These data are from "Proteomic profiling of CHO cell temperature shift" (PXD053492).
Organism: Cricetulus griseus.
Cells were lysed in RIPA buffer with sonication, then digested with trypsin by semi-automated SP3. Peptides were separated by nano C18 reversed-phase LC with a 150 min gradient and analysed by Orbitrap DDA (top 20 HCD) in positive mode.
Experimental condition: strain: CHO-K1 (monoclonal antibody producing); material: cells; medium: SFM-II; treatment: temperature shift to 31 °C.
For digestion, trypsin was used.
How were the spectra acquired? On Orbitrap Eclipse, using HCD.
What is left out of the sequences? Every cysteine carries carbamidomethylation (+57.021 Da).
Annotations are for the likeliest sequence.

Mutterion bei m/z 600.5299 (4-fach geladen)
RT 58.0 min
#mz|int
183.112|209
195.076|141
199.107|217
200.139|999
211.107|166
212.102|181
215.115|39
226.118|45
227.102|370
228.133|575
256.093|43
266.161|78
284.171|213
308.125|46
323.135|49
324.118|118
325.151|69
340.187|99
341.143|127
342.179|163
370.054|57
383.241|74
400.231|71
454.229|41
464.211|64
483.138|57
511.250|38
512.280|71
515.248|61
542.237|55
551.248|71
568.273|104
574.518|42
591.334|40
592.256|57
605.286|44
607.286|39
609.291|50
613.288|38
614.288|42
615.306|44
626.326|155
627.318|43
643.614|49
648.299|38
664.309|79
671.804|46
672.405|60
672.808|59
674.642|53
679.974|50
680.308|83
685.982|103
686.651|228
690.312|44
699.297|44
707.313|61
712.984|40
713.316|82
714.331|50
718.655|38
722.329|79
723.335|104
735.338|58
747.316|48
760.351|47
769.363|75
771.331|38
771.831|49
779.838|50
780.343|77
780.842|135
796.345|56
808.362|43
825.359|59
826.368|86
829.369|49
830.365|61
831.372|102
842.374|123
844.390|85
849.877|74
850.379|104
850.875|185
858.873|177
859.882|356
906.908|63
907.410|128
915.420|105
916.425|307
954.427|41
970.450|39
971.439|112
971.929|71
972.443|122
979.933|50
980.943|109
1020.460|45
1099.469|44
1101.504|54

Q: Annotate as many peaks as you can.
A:
- 284.171: y2 +HK
- 383.241: y3 +V
- 512.280: y4 +E
- 626.326: y5 +N
- 844.390: y6 +W[Dioxidation]
- 972.443: y7 +Q
- 1101.504: y8 +E
- 551.248: y8(2+)
- 615.306: y9(2+) +K
- 672.808: y10(2+) +D
- 723.335: y11(2+) +T
- 780.842: y12(2+) +D
- 831.372: y13(2+) +T
- 859.882: y14(2+) +G
- 916.425: y15(2+) +L
- 980.943: y16(2+) +E
- 686.651: y17(3+) +P
- 228.133: b2 +NL
- 342.179: b3 +N
- 568.273: b5 +PE
- 714.331: b13(2+)
- 266.161: y2-18
- 609.291: y5-17
- 954.427: y7-18
- 542.237: y8-18(2+)
- 664.309: y10-17(2+)
- 771.831: y12-18(2+)
- 850.875: y14-18(2+)
- 907.410: y15-18(2+)
- 971.929: y16-18(2+)
- 1020.460: y17-18(2+)
- 211.107: b2-17
- 325.151: b3-17
- 769.363: b14-18(2+)
- 200.139: a2
- 199.107: internal PE-28
- 212.102: internal NP
- 227.102: internal PE
- 323.135: internal NPE-18
- 340.187: internal PEL
- 341.143: internal NPE
- 454.229: internal LNPE

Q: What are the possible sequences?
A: NLNPELGTDTDKEQW[Dioxidation]NEVHK
Estimated confidence: good
Not ruled out: nothing close

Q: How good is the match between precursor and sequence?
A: Theoretical m/z = 600.5332, thus error = -5.5 ppm.

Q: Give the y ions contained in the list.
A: y2, y3, y4, y5, y6, y7, y8, y9, y10, y11, y12, y13, y14, y15, y16 and y17.

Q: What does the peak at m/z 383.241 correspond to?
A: m/z 383.241 corresponds to y3, i.e. the last 3 residues (VHK), charge 1+.